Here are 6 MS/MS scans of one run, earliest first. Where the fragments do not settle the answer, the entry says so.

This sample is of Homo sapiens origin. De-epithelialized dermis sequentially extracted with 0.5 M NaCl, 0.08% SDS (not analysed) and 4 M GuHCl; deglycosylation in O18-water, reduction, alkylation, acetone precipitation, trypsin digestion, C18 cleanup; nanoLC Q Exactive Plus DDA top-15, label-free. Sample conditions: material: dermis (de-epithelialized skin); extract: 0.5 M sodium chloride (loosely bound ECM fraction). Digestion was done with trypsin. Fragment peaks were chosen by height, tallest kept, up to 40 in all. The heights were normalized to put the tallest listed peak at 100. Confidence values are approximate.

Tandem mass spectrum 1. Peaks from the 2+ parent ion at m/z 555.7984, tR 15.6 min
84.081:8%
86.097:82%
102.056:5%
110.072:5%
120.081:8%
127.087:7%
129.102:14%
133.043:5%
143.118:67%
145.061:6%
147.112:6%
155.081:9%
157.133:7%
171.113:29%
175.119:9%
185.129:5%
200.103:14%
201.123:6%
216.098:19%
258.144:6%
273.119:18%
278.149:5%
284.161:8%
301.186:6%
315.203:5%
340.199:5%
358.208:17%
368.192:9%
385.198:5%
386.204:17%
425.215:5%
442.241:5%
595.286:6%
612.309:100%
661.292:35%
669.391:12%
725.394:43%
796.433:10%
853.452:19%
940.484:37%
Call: GISGAIGP(ox)P(ox)GPR, 0.70 / another sequence or form, 0.30
Annotated peaks: 86.10 [L/I immonium], 127.09 [internal GP-CO], 143.12 [a2+], 145.06 [internal SG], 155.08 [internal GP], 157.13 [internal AI-CO], 171.11 [b2+], 175.12 [y1+], 185.13 [internal AI], 201.12 [internal IS], 216.10 [internal SGA], 258.14 [b3+], 284.16 [internal IGP(ox)], 358.21 [a5+], 368.19 [b5-H2O+], 386.20 [b5+], 425.22 [y4-NH3+], 442.24 [y4+], 595.29 [y6-NH3+], 612.31 [y6+], 725.39 [y7+], 796.43 [y8+], 853.45 [y9+], 940.48 [y10+]

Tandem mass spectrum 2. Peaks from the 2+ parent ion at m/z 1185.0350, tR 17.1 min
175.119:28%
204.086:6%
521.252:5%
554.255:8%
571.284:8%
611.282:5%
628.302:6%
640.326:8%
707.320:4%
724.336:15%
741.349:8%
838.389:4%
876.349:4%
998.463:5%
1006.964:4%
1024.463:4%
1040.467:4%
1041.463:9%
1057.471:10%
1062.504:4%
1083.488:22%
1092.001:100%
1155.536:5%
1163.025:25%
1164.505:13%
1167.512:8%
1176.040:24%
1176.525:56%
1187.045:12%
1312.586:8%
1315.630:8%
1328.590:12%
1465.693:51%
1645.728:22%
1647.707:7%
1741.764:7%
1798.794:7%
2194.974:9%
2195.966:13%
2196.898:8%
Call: GEP(ox)GPGGRP(ox)GFP(ox)GTP(ox)GMQGPP(ox)GER, 0.30 / another sequence or form, 0.70
Annotated peaks: 175.12 [y1+], 554.26 [y5-NH3+], 571.28 [y5+], 611.28 [y6-NH3+], 628.30 [y6+], 724.34 [b8+], 998.46 [y20-NH3++], 1006.96 [y20++], 1041.46 [b11+], 1057.47 [y10+], 1083.49 [y22-NH3++], 1092.00 [y22++], 1176.04 [p-H2O++], 1176.53 [p-NH3++], 1312.59 [b14+], 1328.59 [y13+], 1645.73 [y16+], 1741.76 [b18+], 1798.79 [b19+]

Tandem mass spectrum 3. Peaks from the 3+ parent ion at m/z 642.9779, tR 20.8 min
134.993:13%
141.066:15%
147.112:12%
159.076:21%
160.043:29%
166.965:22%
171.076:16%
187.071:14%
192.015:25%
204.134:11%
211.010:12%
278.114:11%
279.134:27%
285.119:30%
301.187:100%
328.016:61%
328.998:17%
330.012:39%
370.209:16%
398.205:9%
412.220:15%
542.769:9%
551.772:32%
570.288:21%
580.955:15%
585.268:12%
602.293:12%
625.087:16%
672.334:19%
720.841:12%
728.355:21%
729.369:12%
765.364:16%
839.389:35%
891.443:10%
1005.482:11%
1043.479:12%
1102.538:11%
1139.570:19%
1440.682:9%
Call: GEP(ox)GNIGFP(ox)GP(ox)KGPTGDPGK, 0.35 / another sequence or form, 0.65
Annotated peaks: 147.11 [y1+], 159.08 [a2+], 187.07 [b2+], 204.13 [y2+], 279.13 [y6-NH3++], 285.12 [internal P(ox)GN], 301.19 [y3+], 398.21 [y4-H2O+], 412.22 [internal P(ox)GP(ox)K], 570.29 [y12++], 580.96 [y18+++], 602.29 [internal P(ox)GNIGF], 672.33 [y14++], 728.36 [y8+], 1139.57 [y12+]

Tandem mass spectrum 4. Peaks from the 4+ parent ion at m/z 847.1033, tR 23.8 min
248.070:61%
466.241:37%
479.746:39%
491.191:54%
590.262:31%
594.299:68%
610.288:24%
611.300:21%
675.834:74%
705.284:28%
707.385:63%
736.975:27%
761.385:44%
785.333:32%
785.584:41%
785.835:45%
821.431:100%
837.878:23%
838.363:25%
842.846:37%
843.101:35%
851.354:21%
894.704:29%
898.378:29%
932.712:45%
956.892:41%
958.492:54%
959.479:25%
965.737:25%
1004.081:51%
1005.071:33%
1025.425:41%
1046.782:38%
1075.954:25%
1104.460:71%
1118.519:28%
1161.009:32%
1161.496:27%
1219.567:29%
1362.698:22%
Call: SC(cam)KDVDEC(cam)ALGTHN(deam)C(cam)SEAETC(cam)HNIQGSFR at M+2, 0.50 / SC(cam)KDVDEC(cam)ALGTHNC(cam)SEAETC(cam)HNIQGSFR at M+3, 0.40
Annotated peaks (top candidate): 248.07 [b2+], 466.24 [y4+], 479.75 [y8++], 491.19 [b4+], 590.26 [b5+], 594.30 [y5+], 610.29 [y10++], 705.28 [b6+], 707.39 [y6+], 821.43 [y7+], 898.38 [y15++], 958.49 [y8+], 1118.52 [y9+], 1219.57 [y10+]

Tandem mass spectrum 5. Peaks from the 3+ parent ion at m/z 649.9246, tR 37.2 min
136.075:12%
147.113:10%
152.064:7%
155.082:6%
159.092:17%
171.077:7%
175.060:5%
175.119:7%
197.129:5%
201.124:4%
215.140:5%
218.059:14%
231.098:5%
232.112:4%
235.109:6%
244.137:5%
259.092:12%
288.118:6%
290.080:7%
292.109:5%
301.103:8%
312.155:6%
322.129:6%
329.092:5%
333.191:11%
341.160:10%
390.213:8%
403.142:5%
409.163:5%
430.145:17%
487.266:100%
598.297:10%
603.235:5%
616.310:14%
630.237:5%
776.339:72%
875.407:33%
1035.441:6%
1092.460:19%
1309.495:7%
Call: GN(deam)FSTEGC(cam)GC(cam)VC(cam)EPGWK at M+2, 0.90
Mods: deamidation on N2, carbamidomethylation on C8, carbamidomethylation on C10 and carbamidomethylation on C12
Calculated monoisotopic mass: 1944.7441 Da
Annotated peaks: 147.11 [y1+], 155.08 [internal PG], 159.09 [W immonium], 218.06 [internal GC(cam)], 231.10 [internal TE], 235.11 [internal FS], 244.14 [y4++], 288.12 [internal TEG], 290.08 [internal C(cam)E], 333.19 [y2+], 341.16 [internal PGW], 390.21 [y3+], 487.27 [y4+], 598.30 [y5-H2O+], 616.31 [y5+], 776.34 [y6+], 875.41 [y7+], 1035.44 [y8+], 1092.46 [y9+]

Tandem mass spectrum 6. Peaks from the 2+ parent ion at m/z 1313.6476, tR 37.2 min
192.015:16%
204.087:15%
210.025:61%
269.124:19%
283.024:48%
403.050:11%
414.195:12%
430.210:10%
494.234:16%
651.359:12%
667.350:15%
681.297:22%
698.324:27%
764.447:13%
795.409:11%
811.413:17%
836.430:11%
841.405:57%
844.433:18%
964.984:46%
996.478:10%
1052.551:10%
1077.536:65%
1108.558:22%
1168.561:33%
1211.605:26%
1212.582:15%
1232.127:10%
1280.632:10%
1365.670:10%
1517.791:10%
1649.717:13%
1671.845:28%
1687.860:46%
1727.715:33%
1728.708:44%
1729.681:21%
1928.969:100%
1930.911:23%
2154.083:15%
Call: GFPGNPGAPGSPGPAGQQGAIGSP(ox)GPAGPR, 0.30 / another sequence or form, 0.70
Annotated peaks: 269.12 [internal PGN], 494.23 [internal PGNPGA], 667.35 [y7+], 681.30 [b8-NH3+], 698.32 [b8+], 811.41 [y9+], 844.43 [y19++], 964.98 [y22++], 1052.55 [y12+], 1077.54 [y25++], 1211.61 [y28++], 1365.67 [y15+], 1687.86 [y19+], 1928.97 [y22+], 2154.08 [y25+]